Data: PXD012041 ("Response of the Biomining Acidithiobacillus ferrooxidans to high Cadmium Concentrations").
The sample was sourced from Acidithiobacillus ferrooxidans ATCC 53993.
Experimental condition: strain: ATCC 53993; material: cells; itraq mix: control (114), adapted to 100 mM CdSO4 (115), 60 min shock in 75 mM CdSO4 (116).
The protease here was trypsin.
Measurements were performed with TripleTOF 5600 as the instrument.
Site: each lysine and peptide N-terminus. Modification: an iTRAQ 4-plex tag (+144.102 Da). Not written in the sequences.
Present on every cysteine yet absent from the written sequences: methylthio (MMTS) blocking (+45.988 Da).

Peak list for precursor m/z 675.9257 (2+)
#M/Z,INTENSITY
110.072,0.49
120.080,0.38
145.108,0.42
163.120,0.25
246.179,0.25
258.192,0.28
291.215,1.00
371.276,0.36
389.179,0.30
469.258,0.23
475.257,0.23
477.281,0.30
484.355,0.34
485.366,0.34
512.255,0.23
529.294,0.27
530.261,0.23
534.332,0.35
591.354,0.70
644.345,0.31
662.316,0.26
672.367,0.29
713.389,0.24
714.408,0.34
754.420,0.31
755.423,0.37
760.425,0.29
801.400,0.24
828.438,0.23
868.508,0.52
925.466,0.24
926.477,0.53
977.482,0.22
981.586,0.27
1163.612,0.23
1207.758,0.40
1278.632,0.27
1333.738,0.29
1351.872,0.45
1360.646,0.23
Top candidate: LLLLYGGSVK [99%]
Theoretical neutral mass: 1349.8526 Da
Protein: Triosephosphate isomerase (tpiA, B7J7U7)
Neutral mass: 1349.837 Da
Ions assigned: y1 +K (291.215) | y4 +GSV (534.332) | y5 +G (591.354) | y6 +Y (754.420) | b1 +L (258.192) | b2 +L (371.276) | b3 +L (484.355) | cleaved tag (145.108)